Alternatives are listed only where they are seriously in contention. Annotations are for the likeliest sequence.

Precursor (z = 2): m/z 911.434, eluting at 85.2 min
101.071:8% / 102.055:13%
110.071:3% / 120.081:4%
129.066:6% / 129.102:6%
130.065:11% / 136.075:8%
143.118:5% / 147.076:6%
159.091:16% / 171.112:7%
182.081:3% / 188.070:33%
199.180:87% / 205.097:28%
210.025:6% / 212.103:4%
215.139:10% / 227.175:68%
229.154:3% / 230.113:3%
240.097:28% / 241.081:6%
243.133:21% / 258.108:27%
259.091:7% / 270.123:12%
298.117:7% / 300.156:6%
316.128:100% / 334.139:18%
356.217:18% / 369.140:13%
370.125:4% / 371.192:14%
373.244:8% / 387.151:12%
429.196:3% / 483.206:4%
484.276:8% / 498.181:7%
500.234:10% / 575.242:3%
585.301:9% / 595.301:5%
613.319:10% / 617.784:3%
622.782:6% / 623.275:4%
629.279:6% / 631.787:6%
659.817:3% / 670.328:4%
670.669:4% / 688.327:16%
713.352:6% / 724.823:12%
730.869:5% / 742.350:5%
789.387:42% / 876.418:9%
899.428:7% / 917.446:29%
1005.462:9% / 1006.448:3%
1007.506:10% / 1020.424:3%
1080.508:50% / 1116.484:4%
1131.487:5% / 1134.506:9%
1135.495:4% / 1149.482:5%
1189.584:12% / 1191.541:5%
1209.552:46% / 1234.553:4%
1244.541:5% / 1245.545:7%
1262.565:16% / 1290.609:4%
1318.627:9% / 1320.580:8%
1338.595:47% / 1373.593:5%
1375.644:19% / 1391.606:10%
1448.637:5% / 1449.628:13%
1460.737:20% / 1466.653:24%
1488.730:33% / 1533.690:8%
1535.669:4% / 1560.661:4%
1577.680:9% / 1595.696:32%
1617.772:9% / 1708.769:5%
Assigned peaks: 205.10 -> y1; 334.14 -> y2; 789.39 -> y6; 917.45 -> y7; 1080.51 -> y8; 1209.55 -> y9; 1338.60 -> y10; 1466.65 -> y11; 1595.70 -> y12; 1708.77 -> y13; 227.18 -> b2; 356.22 -> b3; 484.28 -> b4; 613.32 -> b5; 1189.58 -> b9; 595.30 -> b9²⁺; 1318.63 -> b10; 659.82 -> b10²⁺; 1375.64 -> b11; 688.33 -> b11²⁺; 1488.73 -> b12; 1617.77 -> b13; 316.13 -> y2-H2O; 899.43 -> y7-H2O; 1191.54 -> y9-H2O; 1320.58 -> y10-H2O; 1448.64 -> y11-H2O; 1449.63 -> y11-NH3; 724.82 -> y11-H2O²⁺; 1577.68 -> y12-H2O; 199.18 -> a2; 1460.74 -> a12; 143.12 -> int GI-CO; 171.11 -> int GI; 215.14 -> int LE-CO; 230.11 -> int EQ-CO; 240.10 -> int EQ-H2O; 241.08 -> int EE-H2O; 243.13 -> int LE; 258.11 -> int EQ; 259.09 -> int EE; 300.16 -> int EGI; 369.14 -> int EQE-H2O; 371.19 -> int LEQ; 387.15 -> int EQE; 429.20 -> int EGIE; 500.23 -> int LEQE; 101.07 -> immonium Q; 102.06 -> immonium E; 136.08 -> immonium Y; 159.09 -> immonium W
Sequences that fit:
#1 ILEQEEYQREGIEW, probability 99%
PTMs: none
Molecular formula: C81H120N20O28
Backbone bonds with an ion: 13 of 13
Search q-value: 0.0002
Observed mass: 1820.853 Da
Order not fixed by the main ion series: none

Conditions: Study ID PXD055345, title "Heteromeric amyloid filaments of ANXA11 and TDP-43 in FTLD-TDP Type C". Species: Homo sapiens. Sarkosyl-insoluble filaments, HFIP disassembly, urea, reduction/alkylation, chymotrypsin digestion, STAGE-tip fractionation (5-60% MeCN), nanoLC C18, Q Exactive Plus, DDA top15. Sample conditions: material: prefrontal cortex, sarkosyl-insoluble filament extract; clinical group: FTLD-TDP type C; extract: sarkosyl-insoluble, chymotrypsin digest; fraction: 2. The digesting enzyme was chymotrypsin. Instrument: Q Exactive Plus, HCD.